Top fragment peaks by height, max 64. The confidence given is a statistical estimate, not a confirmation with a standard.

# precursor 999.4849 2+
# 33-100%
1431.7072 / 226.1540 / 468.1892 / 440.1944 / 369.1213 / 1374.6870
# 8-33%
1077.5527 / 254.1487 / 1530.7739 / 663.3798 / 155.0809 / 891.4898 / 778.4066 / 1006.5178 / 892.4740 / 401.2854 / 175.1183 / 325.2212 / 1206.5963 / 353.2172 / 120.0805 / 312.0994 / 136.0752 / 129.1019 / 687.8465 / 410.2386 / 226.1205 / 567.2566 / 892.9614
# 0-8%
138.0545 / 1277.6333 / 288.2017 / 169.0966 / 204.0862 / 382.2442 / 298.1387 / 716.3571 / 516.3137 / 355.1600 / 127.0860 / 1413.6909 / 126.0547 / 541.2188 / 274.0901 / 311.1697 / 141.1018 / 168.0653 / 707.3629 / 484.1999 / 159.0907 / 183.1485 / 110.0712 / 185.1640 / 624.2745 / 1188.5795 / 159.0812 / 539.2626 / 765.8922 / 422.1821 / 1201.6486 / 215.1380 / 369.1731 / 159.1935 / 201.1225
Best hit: C(+39.99)APGVVGPAEADIDFDIIR (75%)
Matched peaks:
120.0805  imm(F)
127.0860  internal-PG-CO
141.1018  internal-AP-CO
155.0809  internal-PG
169.0966  internal-AP
175.1183  y1
254.1487  internal-PGV
288.2017  y2
298.1387  internal-PAE
312.0994  b3
353.2172  internal-PGVV
355.1600  internal-GPAE
369.1213  b4
369.1731  internal-PAEA
401.2854  y3
410.2386  internal-PGVVG
440.1944  a5
468.1892  b5
484.1999  internal-PAEAD
516.3137  y4
539.2626  a6
567.2566  b6
624.2745  b7
663.3798  y5
687.8465  y12++
716.3571  y13++
765.8922  y14++
778.4066  y6
891.4898  y7
1006.5178  y8
1077.5527  y9
1188.5795  y10-H2O
1206.5963  y10
1277.6333  y11
1374.6870  y12
1413.6909  y13-H2O
1431.7072  y13
1530.7739  y14

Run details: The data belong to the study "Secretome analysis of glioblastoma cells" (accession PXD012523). The sample is from Homo sapiens. The sample was digested using trypsin. Setup: Q Exactive, HCD.